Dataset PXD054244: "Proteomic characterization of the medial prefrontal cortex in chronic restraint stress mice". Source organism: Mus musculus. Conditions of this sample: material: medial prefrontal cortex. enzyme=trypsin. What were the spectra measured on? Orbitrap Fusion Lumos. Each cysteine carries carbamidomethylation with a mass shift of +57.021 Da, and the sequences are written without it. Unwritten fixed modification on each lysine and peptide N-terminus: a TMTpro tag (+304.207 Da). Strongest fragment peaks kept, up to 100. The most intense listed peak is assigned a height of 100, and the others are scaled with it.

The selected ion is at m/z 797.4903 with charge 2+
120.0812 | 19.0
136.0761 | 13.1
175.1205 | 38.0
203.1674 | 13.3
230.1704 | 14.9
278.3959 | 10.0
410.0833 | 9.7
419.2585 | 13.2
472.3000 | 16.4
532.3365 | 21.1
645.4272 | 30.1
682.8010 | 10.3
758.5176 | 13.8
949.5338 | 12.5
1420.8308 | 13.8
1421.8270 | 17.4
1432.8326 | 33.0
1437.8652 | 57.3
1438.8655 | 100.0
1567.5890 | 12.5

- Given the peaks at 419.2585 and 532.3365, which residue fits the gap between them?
  The step is 113.0780; leucine or isoleucine (L/I) has residue mass 113.0841 and matches it.

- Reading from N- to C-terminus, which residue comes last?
  Arginine, i.e. R.

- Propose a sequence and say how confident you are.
  NLLLNALYTVR, 99%

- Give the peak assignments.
  175.1205 y1+; 949.5338 y8+; 419.2585 b1+; 532.3365 b2+; 645.4272 b3+; 758.5176 b4+; 136.0761 imm. Y

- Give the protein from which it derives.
  Sortilin-related receptor (Sorl1, O88307), residues 1712 to 1722.

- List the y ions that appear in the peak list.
  y1 and y8.

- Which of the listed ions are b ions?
  b1, b2, b3 and b4.